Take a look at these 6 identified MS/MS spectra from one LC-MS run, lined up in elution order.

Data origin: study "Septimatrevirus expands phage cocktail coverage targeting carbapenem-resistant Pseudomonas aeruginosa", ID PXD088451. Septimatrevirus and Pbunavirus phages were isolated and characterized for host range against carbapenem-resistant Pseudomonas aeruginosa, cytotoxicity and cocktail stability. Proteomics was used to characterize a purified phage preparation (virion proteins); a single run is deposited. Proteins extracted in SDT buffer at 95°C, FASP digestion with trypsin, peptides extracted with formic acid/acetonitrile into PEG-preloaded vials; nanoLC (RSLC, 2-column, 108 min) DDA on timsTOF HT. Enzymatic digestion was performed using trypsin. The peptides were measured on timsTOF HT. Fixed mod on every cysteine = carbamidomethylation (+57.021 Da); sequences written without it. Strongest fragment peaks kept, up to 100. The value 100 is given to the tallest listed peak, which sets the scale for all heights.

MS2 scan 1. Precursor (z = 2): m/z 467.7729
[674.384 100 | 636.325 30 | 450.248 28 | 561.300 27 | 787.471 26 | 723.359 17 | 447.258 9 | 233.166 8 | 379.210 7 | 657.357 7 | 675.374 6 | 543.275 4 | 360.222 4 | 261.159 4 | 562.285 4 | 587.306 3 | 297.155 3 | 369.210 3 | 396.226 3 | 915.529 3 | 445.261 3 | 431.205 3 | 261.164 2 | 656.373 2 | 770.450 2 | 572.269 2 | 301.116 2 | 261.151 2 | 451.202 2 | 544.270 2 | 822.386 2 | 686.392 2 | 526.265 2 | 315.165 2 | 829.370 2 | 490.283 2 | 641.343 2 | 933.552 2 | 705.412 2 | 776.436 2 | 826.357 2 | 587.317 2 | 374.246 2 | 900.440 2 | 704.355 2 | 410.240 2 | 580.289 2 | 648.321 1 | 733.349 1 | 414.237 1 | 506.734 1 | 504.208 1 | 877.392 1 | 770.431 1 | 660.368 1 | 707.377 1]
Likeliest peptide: FLLNSVNK
Estimated confidence: 99%
Cleavages seen: 6 of 7
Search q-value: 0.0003
Order not fixed by the main ion series: N7-K8
Annotation:
y3 +VNK 360.222
y4 +S 447.258
y5 +N 561.300
y7 +LL 787.471
b2 +FL 261.159
b3 +L 374.246
b6 +NSV 674.384
y5-17 544.270
y7-17 770.450
b6-18 656.373
b6-17 657.357
b7-18 770.431
a2 233.166
LNS-18 internal 297.155
LNS internal 315.165
LNSV internal 414.237

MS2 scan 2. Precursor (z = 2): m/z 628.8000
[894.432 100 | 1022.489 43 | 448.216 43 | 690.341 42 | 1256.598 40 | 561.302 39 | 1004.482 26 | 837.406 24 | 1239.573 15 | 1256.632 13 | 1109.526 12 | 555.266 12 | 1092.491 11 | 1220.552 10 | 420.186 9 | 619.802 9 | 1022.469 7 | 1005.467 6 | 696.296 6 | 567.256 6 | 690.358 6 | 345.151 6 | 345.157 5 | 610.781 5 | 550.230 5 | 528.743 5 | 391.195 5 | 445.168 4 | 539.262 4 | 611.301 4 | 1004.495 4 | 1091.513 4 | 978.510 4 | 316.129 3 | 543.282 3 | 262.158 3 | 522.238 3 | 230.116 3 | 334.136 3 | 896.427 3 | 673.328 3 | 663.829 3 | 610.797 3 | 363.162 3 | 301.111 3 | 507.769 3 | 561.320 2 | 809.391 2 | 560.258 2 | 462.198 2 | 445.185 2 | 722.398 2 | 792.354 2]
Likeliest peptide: FSQGFELGESR
Estimated confidence: 99%
Cleavages seen: 8 of 10
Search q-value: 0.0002
Order not fixed by the main ion series: E9-R11
Annotation:
y3 +ESR 391.195
y4 +G 448.216
y5 +L 561.302
y6 +E 690.341
y7 +F 837.406
y8 +G 894.432
y9 +Q 1022.489
y10 +S 1109.526
y10^2 555.266
b3 +FSQ 363.162
b4 +G 420.186
b5 +F 567.256
b6 +E 696.296
b7 +L 809.391
y5-18 543.282
y6-17 673.328
y9-18 1004.482
y9-17 1005.467
y10-18 1091.513
y10-17 1092.491
b3-18 345.157
b5-17 550.230
b7-17 792.354
a5 539.262
prec-18^2 619.802
prec 1256.598
QGFE internal 462.198

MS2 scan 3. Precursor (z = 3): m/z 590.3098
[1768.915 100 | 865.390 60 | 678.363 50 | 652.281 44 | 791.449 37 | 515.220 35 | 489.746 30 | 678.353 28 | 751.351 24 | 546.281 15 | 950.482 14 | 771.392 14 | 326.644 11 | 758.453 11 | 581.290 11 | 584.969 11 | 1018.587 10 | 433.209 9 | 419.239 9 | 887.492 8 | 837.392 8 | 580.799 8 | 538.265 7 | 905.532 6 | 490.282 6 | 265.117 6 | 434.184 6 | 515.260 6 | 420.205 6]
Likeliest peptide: RQDDHVNIISTAPFR
Estimated confidence: 99%
Cleavages seen: 8 of 14
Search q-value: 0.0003
Order not fixed by the main ion series: R1-D4, S10-T11, P13-R15
Annotation:
y3 +PFR 419.239
y4 +A 490.282
y6 +ST 678.353
y7 +I 791.449
y9 +NI 1018.587
b4 515.220
b5 +H 652.281
b5^2 326.644
b6 +V 751.351
b7 +N 865.390
b8^2 +I 489.746
b9^2 +I 546.281
y8-17 887.492
b10-18^2 580.799
b10-17^2 581.290
a7 837.392
prec 1768.915

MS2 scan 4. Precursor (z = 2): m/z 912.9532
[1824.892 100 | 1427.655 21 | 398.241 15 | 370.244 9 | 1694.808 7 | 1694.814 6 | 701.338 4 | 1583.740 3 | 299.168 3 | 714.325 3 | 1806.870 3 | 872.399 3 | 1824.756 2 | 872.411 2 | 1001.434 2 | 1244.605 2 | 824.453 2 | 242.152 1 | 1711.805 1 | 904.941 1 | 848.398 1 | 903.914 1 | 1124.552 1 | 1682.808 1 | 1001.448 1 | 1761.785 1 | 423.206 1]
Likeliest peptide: IQGVPDTLEGNPDWQR
Estimated confidence: 90%
Cleavages seen: 7 of 15
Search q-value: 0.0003
Order not fixed by the main ion series: P5-L8, G10-N11, P12-R16
Annotation:
y5 701.338
y7 +GN 872.399
y8 +E 1001.448
y12 1427.655
y12^2 714.325
y14 +GV 1583.740
y15 +Q 1711.805
b2 +IQ 242.152
b3 +G 299.168
b4 +V 398.241
b8 824.453
b11 +EGN 1124.552
y15-17 1694.808
a4 370.244
prec 1824.892

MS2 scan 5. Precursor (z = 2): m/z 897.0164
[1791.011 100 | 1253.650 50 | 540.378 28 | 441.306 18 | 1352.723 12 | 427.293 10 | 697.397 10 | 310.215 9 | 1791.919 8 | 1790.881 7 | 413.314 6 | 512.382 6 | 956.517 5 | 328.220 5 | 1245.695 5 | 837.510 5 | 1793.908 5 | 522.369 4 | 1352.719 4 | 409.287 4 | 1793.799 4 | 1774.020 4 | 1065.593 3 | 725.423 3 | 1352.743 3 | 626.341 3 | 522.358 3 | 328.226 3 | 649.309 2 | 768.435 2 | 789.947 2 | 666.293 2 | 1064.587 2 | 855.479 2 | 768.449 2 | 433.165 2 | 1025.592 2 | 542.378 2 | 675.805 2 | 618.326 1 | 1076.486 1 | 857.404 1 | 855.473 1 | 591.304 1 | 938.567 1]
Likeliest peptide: LTLIVPEATSAPGGITPR
Estimated confidence: 90%
Cleavages seen: 8 of 17
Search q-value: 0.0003
Order not fixed by the main ion series: L1-T2, P6-A8, P12-R18
Annotation:
y7 697.397
y8 +A 768.435
y9 +S 855.473
y10 +T 956.517
y13 +PEA 1253.650
y14 +V 1352.719
y16^2 +LI 789.947
b3 +LTL 328.220
b4 +I 441.306
b5 +V 540.378
b8 +PEA 837.510
b9 +T 938.567
b10 +S 1025.592
y13-18^2 618.326
b3-18 310.215
b5-18 522.369
a4 413.314
a5 512.382
TLI internal 328.226
TLIV internal 427.293

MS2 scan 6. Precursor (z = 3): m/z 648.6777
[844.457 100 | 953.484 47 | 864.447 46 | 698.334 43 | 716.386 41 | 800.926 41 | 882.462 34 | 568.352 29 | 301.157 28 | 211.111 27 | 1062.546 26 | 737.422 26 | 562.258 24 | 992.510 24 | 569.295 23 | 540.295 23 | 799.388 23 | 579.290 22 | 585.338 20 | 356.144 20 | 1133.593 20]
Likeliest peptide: ELTPEQLAAFGAELDALR
Estimated confidence: 90%
Cleavages seen: 7 of 17
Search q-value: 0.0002
Order not fixed by the main ion series: E1-T3, P4-Q6, G11-A12, E13-R18
Annotation:
y6 716.386
y8 +GA 844.457
y10 +AF 1062.546
y11 +A 1133.593
y15^2 800.926
b6 698.334
b8 +LA 882.462
b9 +A 953.484
b8-18 864.447